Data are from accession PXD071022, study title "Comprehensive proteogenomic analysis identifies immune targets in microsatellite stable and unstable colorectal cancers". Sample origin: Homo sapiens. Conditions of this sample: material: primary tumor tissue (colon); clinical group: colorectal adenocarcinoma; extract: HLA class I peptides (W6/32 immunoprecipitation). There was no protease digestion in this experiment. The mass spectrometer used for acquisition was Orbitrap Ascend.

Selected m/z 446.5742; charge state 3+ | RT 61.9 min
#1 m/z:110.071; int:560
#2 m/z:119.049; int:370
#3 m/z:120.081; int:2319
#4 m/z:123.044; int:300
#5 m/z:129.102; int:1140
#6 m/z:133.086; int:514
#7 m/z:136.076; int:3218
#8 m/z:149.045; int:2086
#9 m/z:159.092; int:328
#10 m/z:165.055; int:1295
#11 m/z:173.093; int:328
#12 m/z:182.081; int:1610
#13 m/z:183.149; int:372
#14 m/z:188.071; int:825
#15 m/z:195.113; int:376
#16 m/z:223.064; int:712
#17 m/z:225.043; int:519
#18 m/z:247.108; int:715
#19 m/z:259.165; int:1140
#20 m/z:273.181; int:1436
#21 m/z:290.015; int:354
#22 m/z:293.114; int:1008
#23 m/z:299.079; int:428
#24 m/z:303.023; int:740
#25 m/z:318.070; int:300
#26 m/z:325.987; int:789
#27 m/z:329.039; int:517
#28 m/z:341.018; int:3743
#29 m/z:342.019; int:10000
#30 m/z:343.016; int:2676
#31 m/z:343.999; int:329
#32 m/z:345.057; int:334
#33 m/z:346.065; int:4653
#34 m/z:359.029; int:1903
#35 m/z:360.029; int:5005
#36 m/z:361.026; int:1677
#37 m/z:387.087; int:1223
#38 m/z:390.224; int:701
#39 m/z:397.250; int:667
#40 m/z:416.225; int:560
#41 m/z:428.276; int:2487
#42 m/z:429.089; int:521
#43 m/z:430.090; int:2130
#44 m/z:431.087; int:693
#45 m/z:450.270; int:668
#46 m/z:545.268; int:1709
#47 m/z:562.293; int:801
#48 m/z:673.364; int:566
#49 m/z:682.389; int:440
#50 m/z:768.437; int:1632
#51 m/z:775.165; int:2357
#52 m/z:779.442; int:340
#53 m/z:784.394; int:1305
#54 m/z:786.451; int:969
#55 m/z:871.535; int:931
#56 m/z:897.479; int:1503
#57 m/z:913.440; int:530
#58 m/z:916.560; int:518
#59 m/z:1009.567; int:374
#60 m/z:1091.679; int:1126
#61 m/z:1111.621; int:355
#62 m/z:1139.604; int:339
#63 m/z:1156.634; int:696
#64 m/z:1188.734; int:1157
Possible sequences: {"RTSAEKLLQEY": "high, 99%"}
Molecular formula: C58H96N16O20; Calculated monoisotopic mass: 1336.6987 Da; Mass error: +1.6 ppm; Intensity explained: 16%; Backbone bonds with an ion: 6 of 10; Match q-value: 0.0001; Protein: 1-phosphatidylinositol 4,5-bisphosphate phosphodiesterase gamma-2 (PLCG2, P16885); Location: 540-550; Organism: Homo sapiens; Residues whose order the peaks leave open: R1-A4, Q9-E10
Identified fragments:
- 136.076: imm Y
- 182.081: y1
- 293.114: y2-H2O
- 416.225: b4
- 450.270: b8²⁺
- 545.268: b5
- 673.364: b6
- 768.437: b7-H2O
- 786.451: b7
- 1139.604: b10-NH3
- 1156.634: b10